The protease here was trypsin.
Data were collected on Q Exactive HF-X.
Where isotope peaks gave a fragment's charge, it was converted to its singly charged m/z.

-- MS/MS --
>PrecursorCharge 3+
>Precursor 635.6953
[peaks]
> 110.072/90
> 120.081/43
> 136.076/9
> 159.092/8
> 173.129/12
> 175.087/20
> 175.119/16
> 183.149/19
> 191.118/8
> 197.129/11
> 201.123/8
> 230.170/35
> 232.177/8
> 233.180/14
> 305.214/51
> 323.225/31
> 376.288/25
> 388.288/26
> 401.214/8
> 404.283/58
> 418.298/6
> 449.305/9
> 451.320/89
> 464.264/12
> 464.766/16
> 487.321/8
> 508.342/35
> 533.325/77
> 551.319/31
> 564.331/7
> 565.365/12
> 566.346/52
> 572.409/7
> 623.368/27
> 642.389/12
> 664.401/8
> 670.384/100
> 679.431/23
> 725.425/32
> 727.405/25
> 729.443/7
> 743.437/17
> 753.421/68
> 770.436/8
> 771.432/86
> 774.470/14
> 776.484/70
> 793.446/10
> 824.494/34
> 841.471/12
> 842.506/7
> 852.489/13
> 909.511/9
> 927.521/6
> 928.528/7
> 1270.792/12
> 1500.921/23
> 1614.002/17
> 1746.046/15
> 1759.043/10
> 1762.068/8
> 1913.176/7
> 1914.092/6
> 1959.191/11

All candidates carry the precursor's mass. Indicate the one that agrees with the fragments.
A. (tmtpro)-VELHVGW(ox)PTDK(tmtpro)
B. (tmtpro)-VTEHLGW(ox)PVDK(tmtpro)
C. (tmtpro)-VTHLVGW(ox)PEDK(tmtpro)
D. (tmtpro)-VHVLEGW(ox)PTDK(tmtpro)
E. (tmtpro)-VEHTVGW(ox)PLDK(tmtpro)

Answer: E

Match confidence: good
Peak labels: 110.072 [imm H]; 159.092 [imm W]; 173.129 [internal-TV-CO]; 201.123 [internal-TV]; 305.214 [intact tag]; 376.288 [a1]; 404.283 [b1]; 451.320 [y1]; 464.264 [b6^2]; 533.325 [b2]; 566.346 [y2]; 642.389 [a3]; 670.384 [b3]; 679.431 [y3]; 743.437 [a4]; 753.421 [b4-H2O]; 771.432 [b4]; 776.484 [y4]; 852.489 [b5-H2O]; 909.511 [b6-H2O]; 927.521 [b6]; 928.528 [b6 isotope]